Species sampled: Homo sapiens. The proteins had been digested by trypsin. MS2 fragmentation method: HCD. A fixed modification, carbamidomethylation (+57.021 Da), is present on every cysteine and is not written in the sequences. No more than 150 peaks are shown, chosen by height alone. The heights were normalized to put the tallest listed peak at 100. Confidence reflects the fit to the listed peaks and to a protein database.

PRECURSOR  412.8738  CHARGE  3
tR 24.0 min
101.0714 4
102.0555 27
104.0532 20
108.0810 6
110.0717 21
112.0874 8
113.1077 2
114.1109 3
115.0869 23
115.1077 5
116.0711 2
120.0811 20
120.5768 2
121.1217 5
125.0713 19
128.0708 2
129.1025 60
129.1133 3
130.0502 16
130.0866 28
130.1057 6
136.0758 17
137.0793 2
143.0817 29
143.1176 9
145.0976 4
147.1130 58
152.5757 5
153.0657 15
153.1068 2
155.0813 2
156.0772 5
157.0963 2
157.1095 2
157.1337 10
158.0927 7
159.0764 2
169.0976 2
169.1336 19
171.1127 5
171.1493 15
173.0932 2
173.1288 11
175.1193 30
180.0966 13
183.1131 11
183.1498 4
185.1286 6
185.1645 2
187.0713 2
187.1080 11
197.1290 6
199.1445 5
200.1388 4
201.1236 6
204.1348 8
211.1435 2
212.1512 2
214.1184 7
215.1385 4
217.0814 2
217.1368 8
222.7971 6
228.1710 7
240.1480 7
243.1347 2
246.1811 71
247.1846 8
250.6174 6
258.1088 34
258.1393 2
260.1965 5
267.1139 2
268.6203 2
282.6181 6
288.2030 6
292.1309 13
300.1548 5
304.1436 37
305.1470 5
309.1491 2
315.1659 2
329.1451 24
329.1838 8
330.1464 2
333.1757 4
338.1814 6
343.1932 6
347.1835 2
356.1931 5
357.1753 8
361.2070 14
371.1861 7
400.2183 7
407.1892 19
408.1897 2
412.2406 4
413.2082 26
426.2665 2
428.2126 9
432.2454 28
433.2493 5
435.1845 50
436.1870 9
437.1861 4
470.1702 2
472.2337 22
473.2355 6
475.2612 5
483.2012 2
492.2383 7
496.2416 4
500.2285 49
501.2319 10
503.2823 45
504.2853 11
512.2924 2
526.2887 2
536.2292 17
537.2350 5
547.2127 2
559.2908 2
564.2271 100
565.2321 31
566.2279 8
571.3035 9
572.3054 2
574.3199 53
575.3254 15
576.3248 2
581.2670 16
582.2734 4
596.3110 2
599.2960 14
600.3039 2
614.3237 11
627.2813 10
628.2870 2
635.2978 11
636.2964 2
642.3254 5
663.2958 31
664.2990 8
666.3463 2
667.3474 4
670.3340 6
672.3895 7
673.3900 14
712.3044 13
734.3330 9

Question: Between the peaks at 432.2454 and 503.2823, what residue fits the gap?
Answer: Gap: 71.0369 | Match: alanine (A) | Residue mass: 71.0371

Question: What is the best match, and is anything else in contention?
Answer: RM[Oxidation]MEVAAADVK
Estimated probability: 95%

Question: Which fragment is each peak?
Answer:
102.0555: Imm-E
104.0532: Imm-M
112.0874: Imm-R-NH3
115.0869: int(AA-CO)
129.1025: y1-H2O
129.1133: a1
130.0866: y1-NH3
143.0817: int(AA)
143.1176: int(VA-CO)
147.1130: y1
152.5757: b2^2
159.0764: int(AD-CO)
171.1127: int(VA)
187.0713: int(AD)
214.1184: int(AAA)
228.1710: y2-H2O
240.1480: b2-CH4SO
246.1811: y2
247.1846: y2+i
258.1088: int(AAD)
282.6181: b4^2
300.1548: int(EVA)
304.1436: b2
305.1470: b2+i
329.1451: int(AAAD)
330.1464: int(AAAD)+i
357.1753: int(AADV)
361.2070: y3
371.1861: b3-CH4SO
407.1892: a3
408.1897: a3+i
432.2454: y4
433.2493: y4+i
435.1845: b3
436.1870: b3+i
437.1861: b3+2i
500.2285: b4-CH4SO
501.2319: b4-CH4SO+i
503.2823: y5
504.2853: y5+i
536.2292: a4
537.2350: a4+i
564.2271: b4
565.2321: b4+i
574.3199: y6
575.3254: y6+i
576.3248: y6+2i
599.2960: b5-CH4SO
600.3039: b5-CH4SO+i
635.2978: a5
636.2964: a5+i
663.2958: b5
664.2990: b5+i
670.3340: b6-CH4SO
673.3900: y7
734.3330: b6